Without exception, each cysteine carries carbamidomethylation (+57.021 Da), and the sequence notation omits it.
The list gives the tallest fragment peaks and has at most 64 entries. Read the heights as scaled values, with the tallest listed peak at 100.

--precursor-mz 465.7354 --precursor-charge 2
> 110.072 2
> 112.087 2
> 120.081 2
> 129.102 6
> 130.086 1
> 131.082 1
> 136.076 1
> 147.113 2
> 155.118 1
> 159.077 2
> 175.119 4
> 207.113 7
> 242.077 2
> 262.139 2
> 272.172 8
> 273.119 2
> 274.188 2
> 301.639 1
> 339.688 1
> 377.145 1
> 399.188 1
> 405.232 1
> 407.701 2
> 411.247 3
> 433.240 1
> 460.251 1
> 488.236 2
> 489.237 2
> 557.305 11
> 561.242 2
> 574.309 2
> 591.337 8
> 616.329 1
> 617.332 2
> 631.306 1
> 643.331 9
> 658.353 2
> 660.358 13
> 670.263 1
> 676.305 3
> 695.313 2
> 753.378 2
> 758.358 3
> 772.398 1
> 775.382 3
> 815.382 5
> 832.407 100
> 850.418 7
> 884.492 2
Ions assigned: 112.087 (R-17 immonium) | 131.082 (a2) | 159.077 (b2) | 175.119 (y1) | 273.119 (b3) | 274.188 (y2) | 460.251 (y4) | 557.305 (y5) | 658.353 (y6) | 772.398 (y7)
Match: TGNTPGEVR 90%
Molecular formula: C37H63N13O15
Precursor mass error: -0.4 ppm
Matched intensity: 12%
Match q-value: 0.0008
Neutral mass: 929.456 Da

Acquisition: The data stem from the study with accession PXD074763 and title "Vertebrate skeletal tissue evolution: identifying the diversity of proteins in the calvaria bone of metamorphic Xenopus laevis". Sample species: Xenopus laevis. Experimental condition: material: calvaria bone (frontoparietal); time: stage NF60 (metamorphic tadpole). The proteins underwent trypsin digestion. These spectra were measured on Q Exactive HF-X. The software merged each recognised isotope cluster into one peak at charge 1.